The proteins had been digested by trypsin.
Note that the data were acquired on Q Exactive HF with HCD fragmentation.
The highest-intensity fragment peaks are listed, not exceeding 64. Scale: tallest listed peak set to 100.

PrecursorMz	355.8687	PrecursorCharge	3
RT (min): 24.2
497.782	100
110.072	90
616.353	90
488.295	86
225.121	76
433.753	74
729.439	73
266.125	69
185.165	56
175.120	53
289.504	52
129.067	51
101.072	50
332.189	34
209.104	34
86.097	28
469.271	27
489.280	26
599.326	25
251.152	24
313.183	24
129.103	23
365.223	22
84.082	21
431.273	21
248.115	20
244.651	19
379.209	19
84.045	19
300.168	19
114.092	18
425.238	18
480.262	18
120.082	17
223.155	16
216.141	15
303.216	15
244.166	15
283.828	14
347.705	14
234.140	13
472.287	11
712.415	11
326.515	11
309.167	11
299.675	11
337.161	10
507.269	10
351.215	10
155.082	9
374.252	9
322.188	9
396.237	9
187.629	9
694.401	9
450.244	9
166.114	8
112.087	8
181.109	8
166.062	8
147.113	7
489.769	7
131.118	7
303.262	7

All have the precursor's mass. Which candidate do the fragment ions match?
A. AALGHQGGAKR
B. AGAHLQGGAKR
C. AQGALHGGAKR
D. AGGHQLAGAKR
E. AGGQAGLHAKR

B.

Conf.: 99%
What each peak is:
- 84.045: Q-NH3 immonium
- 84.082: K-NH3 immonium
- 86.097: L/I immonium
- 101.072: a2
- 110.072: H immonium
- 112.087: R-NH3 immonium
- 129.067: b2
- 175.120: y1
- 181.109: internal AH-CO
- 187.629: y3(2+)
- 209.104: internal AH
- 216.141: y4(2+)
- 223.155: internal HL-CO
- 244.651: y5(2+)
- 251.152: internal HL
- 266.125: internal GAH
- 289.504: y8(3+)
- 300.168: y6-NH3(2+)
- 303.216: y2
- 309.167: a4
- 313.183: y9(3+)
- 322.188: internal AHL
- 332.189: y10(3+)
- 337.161: b4
- 365.223: y7(2+)
- 374.252: y3
- 379.209: internal HLQ
- 425.238: y8-NH3(2+)
- 431.273: y4
- 433.753: y8(2+)
- 450.244: b5
- 469.271: y9(2+)
- 488.295: y5
- 497.782: y10(2+)
- 599.326: y6-NH3
- 616.353: y6
- 712.415: y7-NH3
- 729.439: y7